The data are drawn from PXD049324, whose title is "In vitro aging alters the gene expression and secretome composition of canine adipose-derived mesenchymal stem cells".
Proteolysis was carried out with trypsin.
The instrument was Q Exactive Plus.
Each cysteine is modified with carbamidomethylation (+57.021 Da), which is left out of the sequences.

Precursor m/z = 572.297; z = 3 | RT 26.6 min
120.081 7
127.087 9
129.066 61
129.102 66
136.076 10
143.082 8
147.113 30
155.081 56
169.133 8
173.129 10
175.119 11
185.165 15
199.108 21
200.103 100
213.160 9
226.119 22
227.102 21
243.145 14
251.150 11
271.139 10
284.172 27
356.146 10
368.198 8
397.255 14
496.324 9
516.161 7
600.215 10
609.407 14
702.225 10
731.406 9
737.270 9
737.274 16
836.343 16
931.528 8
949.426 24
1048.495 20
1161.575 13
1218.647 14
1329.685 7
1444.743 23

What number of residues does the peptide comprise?
The peptide is 16 residues long.

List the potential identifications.
GAAAPEEEDHVLVLHK
Conf.: confident, 99%

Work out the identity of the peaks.
147.113 -> y1, 284.172 -> y2, 397.255 -> y3, 496.324 -> y4, 609.407 -> y5, 1218.647 -> y10, 1444.743 -> y12, 129.066 -> b2, 200.103 -> b3, 271.139 -> b4, 129.102 -> y1-H2O, 1329.685 -> y11-H2O, 243.145 -> a4, 143.082 -> internal AA, 185.165 -> internal VL-CO, 199.108 -> internal PE-CO, 213.160 -> internal VL, 227.102 -> internal PE, 251.150 -> internal LH, 356.146 -> internal PEE, 600.215 -> internal PEEED, 737.274 -> internal PEEEDH

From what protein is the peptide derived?
Protein disulfide-isomerase (P4HB, A0A8C0RUF5), residues 18 to 33.

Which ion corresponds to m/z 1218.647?
The peak at m/z 1218.647 is the ion y10, which here means the last 10 residues (EEDHVLVLHK), charge 1+.

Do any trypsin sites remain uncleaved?
Zero missed sites.

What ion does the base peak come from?
Identity of m/z 200.103: b3 - the first 3 residues (GAA), charge 1+.